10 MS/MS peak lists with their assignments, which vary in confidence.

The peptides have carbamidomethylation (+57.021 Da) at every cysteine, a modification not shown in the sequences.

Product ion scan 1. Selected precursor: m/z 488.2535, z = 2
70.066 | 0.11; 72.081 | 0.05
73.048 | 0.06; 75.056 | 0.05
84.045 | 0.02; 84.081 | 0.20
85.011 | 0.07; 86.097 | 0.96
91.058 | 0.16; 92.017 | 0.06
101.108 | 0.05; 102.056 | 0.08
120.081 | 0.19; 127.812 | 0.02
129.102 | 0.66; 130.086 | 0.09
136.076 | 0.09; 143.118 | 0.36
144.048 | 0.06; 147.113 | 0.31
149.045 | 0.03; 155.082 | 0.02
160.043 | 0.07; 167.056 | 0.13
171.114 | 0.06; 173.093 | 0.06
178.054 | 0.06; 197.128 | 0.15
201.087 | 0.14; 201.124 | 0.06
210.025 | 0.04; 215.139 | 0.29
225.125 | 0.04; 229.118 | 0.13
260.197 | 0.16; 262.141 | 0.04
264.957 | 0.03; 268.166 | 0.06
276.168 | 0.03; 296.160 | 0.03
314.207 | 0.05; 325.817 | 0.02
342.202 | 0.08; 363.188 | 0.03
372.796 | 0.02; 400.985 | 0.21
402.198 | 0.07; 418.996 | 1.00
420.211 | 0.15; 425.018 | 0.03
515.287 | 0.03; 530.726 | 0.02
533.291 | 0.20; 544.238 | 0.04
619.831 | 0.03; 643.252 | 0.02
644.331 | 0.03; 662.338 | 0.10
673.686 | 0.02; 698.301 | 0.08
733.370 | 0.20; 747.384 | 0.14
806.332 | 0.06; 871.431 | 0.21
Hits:
  ELAELGTDK [99%]
Monoisotopic mass: 974.4920 Da
Stretches of unproven order: E1-L2
Explained peaks:
mz,ion
86.097,immonium L/I
129.102,y1-H2O
147.113,y1
215.139,a2
733.370,y7
533.291,y5
84.081,immonium K-NH3
420.211,y4
662.338,y6
130.086,y1-NH3
102.056,a1
402.198,y4-H2O
101.108,immonium K
225.125,b2-H2O
262.141,y2
363.188,y3
296.160,b3-H2O
644.331,y6-H2O
515.287,y5-H2O
84.045,immonium E-H2O

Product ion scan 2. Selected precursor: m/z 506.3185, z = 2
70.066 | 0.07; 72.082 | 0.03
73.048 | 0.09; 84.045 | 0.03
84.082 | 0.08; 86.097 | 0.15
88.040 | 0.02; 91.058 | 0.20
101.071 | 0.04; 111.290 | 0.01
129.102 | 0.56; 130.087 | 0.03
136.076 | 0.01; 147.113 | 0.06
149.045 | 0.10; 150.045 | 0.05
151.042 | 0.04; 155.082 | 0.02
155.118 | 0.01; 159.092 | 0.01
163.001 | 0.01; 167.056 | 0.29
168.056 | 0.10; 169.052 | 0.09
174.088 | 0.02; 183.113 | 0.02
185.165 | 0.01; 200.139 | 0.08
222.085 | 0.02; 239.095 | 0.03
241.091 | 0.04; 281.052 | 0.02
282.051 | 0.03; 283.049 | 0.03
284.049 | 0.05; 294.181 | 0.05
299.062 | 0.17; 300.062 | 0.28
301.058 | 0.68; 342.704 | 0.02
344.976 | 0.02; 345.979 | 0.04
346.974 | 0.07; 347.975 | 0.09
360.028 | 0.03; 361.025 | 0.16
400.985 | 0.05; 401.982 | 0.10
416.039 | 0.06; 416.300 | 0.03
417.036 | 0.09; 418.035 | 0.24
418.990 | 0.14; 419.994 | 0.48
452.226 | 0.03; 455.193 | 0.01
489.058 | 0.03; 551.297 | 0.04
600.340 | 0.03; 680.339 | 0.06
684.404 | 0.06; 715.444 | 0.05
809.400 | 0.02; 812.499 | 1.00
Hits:
  AKPGLELRK [95%]
Monoisotopic mass: 1010.6237 Da
Stretches of unproven order: A1-K2, G4-E6, L7-R8
Explained peaks:
mz,ion
812.499,y7
129.102,y1-H2O
86.097,immonium L/I
200.139,b2
84.082,immonium K-NH3
70.066,immonium P
147.113,y1
715.444,y6
84.045,immonium E-H2O
416.300,y3
130.087,y1-NH3
183.113,b2-NH3

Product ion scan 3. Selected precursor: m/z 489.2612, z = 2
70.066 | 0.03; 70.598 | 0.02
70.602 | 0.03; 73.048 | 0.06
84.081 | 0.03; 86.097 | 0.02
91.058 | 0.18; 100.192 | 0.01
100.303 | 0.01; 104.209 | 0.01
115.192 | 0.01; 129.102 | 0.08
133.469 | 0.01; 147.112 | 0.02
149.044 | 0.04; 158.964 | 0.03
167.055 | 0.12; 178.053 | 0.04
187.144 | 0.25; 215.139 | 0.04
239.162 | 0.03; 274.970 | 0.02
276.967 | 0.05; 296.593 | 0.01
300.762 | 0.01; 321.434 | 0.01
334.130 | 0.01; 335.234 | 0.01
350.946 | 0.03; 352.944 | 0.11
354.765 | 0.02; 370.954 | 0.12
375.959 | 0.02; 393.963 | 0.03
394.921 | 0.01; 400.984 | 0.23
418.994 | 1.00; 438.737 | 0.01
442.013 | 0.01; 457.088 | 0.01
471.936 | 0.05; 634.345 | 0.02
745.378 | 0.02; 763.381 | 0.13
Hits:
  TIETEKEK [95%]
Monoisotopic mass: 976.5077 Da
Stretches of unproven order: T4-E7
Explained peaks:
mz,ion
187.144,a2
763.381,y6
129.102,y1-H2O
215.139,b2
84.081,immonium K-NH3
634.345,y5
745.378,y6-H2O
147.112,y1
86.097,immonium L/I
438.737,y7++

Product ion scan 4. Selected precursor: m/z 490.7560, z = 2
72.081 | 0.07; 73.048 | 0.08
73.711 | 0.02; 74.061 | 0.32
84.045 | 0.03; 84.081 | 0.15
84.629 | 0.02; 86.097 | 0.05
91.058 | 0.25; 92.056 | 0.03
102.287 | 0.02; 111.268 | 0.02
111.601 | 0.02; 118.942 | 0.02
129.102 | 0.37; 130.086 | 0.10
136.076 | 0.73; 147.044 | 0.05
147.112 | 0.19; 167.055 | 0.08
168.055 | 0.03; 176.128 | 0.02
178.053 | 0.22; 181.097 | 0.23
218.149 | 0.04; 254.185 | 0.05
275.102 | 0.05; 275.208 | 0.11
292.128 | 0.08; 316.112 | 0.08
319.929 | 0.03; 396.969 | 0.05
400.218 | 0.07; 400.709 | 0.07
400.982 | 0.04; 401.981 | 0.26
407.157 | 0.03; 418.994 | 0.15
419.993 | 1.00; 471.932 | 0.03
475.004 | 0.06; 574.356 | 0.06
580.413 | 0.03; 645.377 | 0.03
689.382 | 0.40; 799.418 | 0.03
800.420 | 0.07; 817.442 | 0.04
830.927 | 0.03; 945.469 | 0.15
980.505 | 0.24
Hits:
  YQDEAVKK [99%]
Monoisotopic mass: 979.4975 Da
Stretches of unproven order: E4-V6
Explained peaks:
mz,ion
136.076,immonium Y
689.382,y6
129.102,y1-H2O
980.505,parent
147.112,y1
84.081,immonium K-NH3
275.208,y2
130.086,y1-NH3
316.112,int(DEA)
292.128,b2
800.420,y7-NH3
400.218,y7-H2O++
72.081,immonium V
400.709,y7-NH3++
574.356,y5
275.102,b2-NH3
817.442,y7
407.157,b3
84.045,immonium E-H2O

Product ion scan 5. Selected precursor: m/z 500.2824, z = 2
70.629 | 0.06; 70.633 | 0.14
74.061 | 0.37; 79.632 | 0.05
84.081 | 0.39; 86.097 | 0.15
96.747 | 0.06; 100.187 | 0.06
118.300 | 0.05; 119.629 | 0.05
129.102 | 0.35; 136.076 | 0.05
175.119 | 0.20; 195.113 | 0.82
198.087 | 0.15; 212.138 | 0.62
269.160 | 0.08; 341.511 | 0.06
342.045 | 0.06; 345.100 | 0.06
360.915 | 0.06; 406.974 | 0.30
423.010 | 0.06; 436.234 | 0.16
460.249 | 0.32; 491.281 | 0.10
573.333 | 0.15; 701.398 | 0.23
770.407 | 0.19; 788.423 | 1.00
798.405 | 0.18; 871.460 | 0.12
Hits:
  KQLTEQPR [85%]
Monoisotopic mass: 998.5509 Da
Stretches of unproven order: Q2-P7
Explained peaks:
mz,ion
84.081,immonium K-NH3
74.061,immonium T
175.119,y1
436.234,y7++
86.097,immonium L/I
871.460,y7
491.281,parent-H2O++

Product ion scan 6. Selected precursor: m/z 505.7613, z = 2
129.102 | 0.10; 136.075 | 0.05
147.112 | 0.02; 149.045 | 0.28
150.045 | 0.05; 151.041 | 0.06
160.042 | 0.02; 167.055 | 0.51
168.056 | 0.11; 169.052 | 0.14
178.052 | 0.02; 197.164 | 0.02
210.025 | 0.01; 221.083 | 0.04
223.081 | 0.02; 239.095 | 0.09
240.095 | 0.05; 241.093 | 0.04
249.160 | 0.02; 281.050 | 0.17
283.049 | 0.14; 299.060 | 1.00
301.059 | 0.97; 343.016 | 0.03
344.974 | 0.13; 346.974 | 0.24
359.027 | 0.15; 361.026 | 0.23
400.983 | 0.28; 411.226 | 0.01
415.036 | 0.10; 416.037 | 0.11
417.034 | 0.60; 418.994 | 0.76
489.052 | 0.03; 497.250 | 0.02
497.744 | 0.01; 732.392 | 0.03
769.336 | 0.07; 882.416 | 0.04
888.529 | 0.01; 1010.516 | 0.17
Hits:
  KIDEGGYTK [90%]
Monoisotopic mass: 1009.5080 Da
Stretches of unproven order: D3-G6, Y7-T8
Explained peaks:
mz,ion
1010.516,parent
129.102,y1-H2O
769.336,y7
136.075,immonium Y
882.416,y8
147.112,y1
497.250,parent-NH3++
411.226,y3

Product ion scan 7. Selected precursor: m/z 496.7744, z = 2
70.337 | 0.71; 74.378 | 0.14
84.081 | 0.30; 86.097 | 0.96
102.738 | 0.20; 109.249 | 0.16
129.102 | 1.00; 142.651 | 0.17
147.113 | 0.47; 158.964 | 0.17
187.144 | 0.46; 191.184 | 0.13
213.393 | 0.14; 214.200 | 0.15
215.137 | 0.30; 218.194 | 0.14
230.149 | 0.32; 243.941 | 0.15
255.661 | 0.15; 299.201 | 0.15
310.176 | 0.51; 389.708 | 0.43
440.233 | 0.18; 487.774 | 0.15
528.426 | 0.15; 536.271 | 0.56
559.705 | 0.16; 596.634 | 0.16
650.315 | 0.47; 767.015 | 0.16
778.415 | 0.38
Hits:
  LTKNPEYK [99%]
Monoisotopic mass: 991.5338 Da
Stretches of unproven order: P5-E6
Explained peaks:
mz,ion
129.102,y1-H2O
86.097,immonium L/I
536.271,y4
310.176,y2
650.315,y5
147.113,y1
187.144,a2
389.708,y6++
778.415,y6
230.149,int(TK)
84.081,immonium K-NH3
215.137,b2
440.233,y7++
487.774,parent-H2O++

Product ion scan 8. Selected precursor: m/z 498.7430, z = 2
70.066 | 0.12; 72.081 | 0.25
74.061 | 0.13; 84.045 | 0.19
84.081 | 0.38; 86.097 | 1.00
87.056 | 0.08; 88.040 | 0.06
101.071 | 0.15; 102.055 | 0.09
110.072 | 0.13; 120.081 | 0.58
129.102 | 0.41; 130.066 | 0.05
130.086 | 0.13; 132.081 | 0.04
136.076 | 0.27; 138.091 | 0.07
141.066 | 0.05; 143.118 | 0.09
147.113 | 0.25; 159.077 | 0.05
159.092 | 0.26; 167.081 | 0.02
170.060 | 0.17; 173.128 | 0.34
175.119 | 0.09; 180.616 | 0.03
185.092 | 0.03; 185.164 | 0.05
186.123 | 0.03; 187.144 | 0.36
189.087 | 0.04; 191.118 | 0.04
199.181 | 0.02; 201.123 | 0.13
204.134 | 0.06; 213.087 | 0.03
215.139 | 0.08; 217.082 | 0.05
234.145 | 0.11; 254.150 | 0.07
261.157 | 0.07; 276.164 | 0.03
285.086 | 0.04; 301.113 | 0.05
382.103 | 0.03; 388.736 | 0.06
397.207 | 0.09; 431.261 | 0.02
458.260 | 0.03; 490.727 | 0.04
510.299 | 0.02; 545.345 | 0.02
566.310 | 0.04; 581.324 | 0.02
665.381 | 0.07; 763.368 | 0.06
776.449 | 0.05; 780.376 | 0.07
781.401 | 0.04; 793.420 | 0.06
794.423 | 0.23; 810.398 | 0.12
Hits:
  WDNALYSK [99%]
Monoisotopic mass: 995.4712 Da
Stretches of unproven order: D2-N3
Explained peaks:
mz,ion
86.097,immonium L/I
129.102,y1-H2O
84.081,immonium K-NH3
136.076,immonium Y
159.092,immonium W
147.113,y1
130.086,y1-NH3
810.398,y7
234.145,y2
397.207,y3
87.056,immonium N
88.040,immonium D
301.113,int(DNA)
581.324,y5
510.299,y4

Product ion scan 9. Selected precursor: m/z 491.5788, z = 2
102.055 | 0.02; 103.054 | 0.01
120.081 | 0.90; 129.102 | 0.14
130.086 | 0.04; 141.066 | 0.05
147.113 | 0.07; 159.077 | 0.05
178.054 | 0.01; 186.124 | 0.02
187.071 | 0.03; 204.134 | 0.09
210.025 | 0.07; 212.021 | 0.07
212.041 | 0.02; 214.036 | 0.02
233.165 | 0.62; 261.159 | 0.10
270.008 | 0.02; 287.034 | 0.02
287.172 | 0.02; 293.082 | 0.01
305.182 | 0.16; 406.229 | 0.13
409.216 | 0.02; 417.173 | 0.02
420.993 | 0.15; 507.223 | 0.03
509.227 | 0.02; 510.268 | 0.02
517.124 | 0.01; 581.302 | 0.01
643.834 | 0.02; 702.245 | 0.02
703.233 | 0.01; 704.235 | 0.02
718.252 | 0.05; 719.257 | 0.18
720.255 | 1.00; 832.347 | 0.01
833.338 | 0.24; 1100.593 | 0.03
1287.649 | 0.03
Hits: no peptide assigned

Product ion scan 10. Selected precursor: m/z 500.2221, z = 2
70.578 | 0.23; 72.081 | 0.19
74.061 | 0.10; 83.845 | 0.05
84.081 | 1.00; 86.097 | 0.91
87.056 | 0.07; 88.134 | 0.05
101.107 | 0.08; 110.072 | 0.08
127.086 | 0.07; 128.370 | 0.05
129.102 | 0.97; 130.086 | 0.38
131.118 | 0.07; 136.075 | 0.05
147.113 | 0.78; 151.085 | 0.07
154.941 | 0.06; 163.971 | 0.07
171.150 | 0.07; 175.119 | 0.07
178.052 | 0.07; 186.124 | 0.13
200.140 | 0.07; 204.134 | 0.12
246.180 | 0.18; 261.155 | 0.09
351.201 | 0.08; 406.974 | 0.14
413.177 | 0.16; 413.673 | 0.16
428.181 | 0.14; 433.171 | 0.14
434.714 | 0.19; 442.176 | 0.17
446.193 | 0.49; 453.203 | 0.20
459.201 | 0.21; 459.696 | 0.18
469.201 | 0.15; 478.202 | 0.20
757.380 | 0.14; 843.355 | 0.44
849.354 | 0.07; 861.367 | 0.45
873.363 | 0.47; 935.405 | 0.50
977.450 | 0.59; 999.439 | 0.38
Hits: unassigned

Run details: Sample species: Flavobacterium johnsoniae. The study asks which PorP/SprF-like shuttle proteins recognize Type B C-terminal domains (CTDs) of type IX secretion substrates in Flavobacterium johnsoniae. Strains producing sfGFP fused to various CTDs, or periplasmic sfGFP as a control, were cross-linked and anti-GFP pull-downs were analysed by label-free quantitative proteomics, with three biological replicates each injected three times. Conditions of this sample: strain: CJ1827 (streptomycin-resistant derivative of ATCC 17061); material: cell lysate; medium: Casitone Yeast Extract (CYE); extract: anti-GFP co-immunoprecipitation after DSSO cross-linking. The protease here was trypsin. The mass spectrometer used for acquisition was Q Exactive Plus. Multiply charged fragments may be listed at their singly charged m/z, since the data were charge-deconvoluted.